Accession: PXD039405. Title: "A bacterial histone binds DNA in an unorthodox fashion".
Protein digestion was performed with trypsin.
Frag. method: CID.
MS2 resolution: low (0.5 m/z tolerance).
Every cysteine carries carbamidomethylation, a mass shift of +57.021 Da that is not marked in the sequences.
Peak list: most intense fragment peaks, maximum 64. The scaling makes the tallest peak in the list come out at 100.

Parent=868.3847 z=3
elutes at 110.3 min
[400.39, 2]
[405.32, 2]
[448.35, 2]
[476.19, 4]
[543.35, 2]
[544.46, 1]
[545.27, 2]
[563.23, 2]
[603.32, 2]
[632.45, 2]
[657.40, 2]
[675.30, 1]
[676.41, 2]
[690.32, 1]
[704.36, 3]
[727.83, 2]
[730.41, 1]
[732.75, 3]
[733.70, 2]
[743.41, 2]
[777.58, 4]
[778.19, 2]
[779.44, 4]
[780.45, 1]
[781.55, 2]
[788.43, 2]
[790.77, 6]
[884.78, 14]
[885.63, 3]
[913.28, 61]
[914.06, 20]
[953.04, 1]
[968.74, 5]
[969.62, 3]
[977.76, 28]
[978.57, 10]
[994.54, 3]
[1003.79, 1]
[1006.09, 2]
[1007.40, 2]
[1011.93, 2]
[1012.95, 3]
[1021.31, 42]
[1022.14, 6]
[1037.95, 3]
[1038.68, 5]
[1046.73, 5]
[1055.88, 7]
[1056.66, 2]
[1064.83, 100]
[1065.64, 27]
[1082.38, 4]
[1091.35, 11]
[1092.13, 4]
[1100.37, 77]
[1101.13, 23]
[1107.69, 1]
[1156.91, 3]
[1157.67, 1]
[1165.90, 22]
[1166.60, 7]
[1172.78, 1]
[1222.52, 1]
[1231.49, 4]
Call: AAMMASSEGGMDIEEVAEHNPDAIK (99%)
Calculated mass: 2602.1349 Da
Precursor error: -1.0 ppm
Intensity explained: 64%
Bonds covered: 9 of 24
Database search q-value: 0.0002
Protein match: Succinate--CoA ligase [ADP-forming] subunit beta (sucC, Q6MGW1)
Residues: 121-145
Protein's organism: Bdellovibrio bacteriovorus
Identified fragments:
b(5)	476.19
y(5)	543.35
b(8)	779.44
b(8) 13C	780.45
y(16)^2	884.78
y(17)^2	913.28
y(18)^2	977.76
y(9)	994.54
y(19)^2	1021.31
y(20)^2	1064.83
y(21)-H2O^2 or y(21)-NH3^2	1091.35
y(21)^2	1100.37
y(22)^2	1165.90